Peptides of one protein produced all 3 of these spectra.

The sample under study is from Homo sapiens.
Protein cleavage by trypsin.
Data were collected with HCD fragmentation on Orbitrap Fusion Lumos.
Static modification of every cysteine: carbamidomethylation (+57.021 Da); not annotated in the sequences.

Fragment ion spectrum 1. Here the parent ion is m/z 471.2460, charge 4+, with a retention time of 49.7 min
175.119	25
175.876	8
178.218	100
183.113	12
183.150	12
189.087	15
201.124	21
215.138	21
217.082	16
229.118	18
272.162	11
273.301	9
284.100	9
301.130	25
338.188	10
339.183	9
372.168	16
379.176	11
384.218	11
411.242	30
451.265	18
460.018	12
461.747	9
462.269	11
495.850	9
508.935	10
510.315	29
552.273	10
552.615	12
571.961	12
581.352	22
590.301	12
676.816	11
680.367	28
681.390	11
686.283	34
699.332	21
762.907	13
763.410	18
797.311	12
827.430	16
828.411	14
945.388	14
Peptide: LDEGLRK(gg)EDMAVHVR [confident]
Peak identities:
411.242,y3
510.315,y4
175.119,y1
581.352,y5
201.124,a2
229.118,b2
763.410,y12++ M+1
827.430,y7
762.907,y12++
590.301,y14+++
508.935,y12+++

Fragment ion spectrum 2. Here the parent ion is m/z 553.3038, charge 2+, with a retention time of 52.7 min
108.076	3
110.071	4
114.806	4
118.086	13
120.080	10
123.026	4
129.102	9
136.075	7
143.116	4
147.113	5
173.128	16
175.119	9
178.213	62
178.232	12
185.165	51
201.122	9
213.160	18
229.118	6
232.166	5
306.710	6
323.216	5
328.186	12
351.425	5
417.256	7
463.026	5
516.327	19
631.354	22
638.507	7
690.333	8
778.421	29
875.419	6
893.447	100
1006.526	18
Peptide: VLDFDVK(gg)R [confident]
Peak identities:
893.447,y6
185.165,a2
778.421,y5
631.354,y4
516.327,y3
213.160,b2
1006.526,y7
328.186,b3
120.080,imm. F
175.119,y1
201.122,internal LD-CO
417.256,y2
229.118,internal LD

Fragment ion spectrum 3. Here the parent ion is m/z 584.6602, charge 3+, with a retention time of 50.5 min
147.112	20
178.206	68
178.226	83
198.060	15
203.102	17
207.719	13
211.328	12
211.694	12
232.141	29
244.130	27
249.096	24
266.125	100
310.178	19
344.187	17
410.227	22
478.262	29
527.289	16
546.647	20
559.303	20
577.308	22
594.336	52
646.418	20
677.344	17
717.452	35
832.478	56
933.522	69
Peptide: HQPTLK(gg)TDATTAIIK [confident]
Peak identities:
266.125,b2
933.522,y9
832.478,y8
717.452,y7
249.096,b2-NH3
410.227,b6++
577.308,b5
646.418,y6
559.303,b5-H2O
147.112,y1
203.102,internal TT

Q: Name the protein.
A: E3 ubiquitin-protein ligase HUWE1 (HUWE1, Q7Z6Z7).